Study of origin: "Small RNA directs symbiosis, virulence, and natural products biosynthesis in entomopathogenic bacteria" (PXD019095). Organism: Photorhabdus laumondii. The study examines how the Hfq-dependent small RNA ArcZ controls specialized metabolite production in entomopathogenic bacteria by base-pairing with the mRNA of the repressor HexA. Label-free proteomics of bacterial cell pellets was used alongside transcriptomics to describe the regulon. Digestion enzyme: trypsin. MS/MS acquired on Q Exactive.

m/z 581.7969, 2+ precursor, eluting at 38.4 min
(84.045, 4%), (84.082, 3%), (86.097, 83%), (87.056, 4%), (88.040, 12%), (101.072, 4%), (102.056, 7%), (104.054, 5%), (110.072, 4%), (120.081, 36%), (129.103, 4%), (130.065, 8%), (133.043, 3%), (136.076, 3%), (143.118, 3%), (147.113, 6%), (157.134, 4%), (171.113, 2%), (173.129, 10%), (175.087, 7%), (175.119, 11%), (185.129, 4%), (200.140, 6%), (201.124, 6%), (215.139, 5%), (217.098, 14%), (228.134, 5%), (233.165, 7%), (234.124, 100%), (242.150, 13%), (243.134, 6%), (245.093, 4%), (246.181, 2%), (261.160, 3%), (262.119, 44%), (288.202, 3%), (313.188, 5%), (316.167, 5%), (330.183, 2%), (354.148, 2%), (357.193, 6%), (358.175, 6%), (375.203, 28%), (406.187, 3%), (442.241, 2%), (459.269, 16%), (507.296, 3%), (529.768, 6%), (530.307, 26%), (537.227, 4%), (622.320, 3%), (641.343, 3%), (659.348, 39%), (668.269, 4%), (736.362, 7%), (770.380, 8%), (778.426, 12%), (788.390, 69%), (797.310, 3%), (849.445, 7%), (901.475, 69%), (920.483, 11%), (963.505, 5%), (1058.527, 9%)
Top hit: NFLEEAGNIR
How sure: 99%
Alternatives: -
Modified residues: none | Calculated mass: 1161.5778 Da | Precursor error: +1.2 ppm | Share of listed intensity explained: 74% | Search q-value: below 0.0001 | Organism: Photorhabdus laumondii | Residues whose order the peaks leave open: N1-F2, G7-N8
Annotation:
(84.045, 4%) immonium E-H2O, (84.082, 3%) n/a, (86.097, 83%) immonium L/I, (87.056, 4%) a1, (88.040, 12%) n/a, (101.072, 4%) n/a, (102.056, 7%) immonium E, (104.054, 5%) n/a, (110.072, 4%) n/a, (120.081, 36%) immonium F, (129.103, 4%) n/a, (130.065, 8%) n/a, (133.043, 3%) n/a, (136.076, 3%) n/a, (143.118, 3%) n/a, (147.113, 6%) n/a, (157.134, 4%) n/a, (171.113, 2%) n/a, (173.129, 10%) n/a, (175.087, 7%) n/a, (175.119, 11%) y1, (185.129, 4%) n/a, (200.140, 6%) int NI-CO, (201.124, 6%) n/a, (215.139, 5%) int LE-CO, (217.098, 14%) n/a, (228.134, 5%) int NI, (233.165, 7%) int FL-CO, (234.124, 100%) a2, (242.150, 13%) n/a, (243.134, 6%) int LE, (245.093, 4%) b2-NH3, (246.181, 2%) n/a, (261.160, 3%) int FL, (262.119, 44%) b2, (288.202, 3%) y2, (313.188, 5%) n/a, (316.167, 5%) n/a, (330.183, 2%) n/a, (354.148, 2%) n/a, (357.193, 6%) b3-H2O, (358.175, 6%) b3-NH3, (375.203, 28%) b3, (406.187, 3%) n/a, (442.241, 2%) y4-NH3, (459.269, 16%) y4, (507.296, 3%) n/a, (529.768, 6%) n/a, (530.307, 26%) y5, (537.227, 4%) n/a, (622.320, 3%) n/a, (641.343, 3%) y6-H2O, (659.348, 39%) y6, (668.269, 4%) n/a, (736.362, 7%) n/a, (770.380, 8%) y7-H2O, (778.426, 12%) n/a, (788.390, 69%) y7, (797.310, 3%) n/a, (849.445, 7%) n/a, (901.475, 69%) y8, (920.483, 11%) n/a, (963.505, 5%) n/a, (1058.527, 9%) n/a